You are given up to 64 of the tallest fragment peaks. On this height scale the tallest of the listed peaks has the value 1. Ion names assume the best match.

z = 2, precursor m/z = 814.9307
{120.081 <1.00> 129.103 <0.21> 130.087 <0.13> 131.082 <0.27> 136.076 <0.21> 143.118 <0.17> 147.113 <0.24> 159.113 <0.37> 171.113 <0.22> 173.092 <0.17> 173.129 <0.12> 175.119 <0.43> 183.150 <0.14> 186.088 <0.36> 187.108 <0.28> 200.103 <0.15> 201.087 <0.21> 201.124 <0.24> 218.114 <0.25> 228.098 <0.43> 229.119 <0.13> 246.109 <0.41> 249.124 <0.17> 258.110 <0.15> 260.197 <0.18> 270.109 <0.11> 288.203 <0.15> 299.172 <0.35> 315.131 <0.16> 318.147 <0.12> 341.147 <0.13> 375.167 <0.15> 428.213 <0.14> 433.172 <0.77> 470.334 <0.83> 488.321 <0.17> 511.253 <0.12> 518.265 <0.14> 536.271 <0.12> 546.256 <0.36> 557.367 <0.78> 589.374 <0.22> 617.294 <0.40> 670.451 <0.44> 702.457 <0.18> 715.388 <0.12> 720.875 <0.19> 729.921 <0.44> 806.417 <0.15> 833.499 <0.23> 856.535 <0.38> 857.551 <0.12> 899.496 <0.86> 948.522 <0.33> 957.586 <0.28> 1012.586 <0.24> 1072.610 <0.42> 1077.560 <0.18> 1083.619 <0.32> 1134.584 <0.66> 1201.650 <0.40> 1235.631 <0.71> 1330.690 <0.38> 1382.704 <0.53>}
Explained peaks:
| m/z | ion |
|---|---|
| 147.113 | y1 |
| 260.197 | y2 |
| 470.334 | y4 |
| 557.367 | y5 |
| 670.451 | y6 |
| 856.535 | y7 |
| 957.586 | y8 |
| 1072.610 | y9 |
| 1201.650 | y10 |
| 1330.690 | y11 |
| 171.113 | b2 |
| 299.172 | b3 |
| 428.213 | b4 |
| 129.103 | y1-H2O |
| 130.087 | y1-NH3 |
| 720.875 | y12-H2O^2+ |
| 143.118 | a2 |
| 806.417 | parent-NH3^2+ |
| 315.131 | GQE internal |
Putative peptide: LGQEEDTWLSPLLK
Reliability: 99%
Mods: none; Theoretical neutral mass: 1627.8457 Da; Precursor error: +0.7 ppm; Bond coverage: 11 of 13

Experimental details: Experimental condition: organism: Synechococcus; treatment: cyanophage infection. For digestion, trypsin was used. Instrument: Q Exactive; fragmentation: HCD.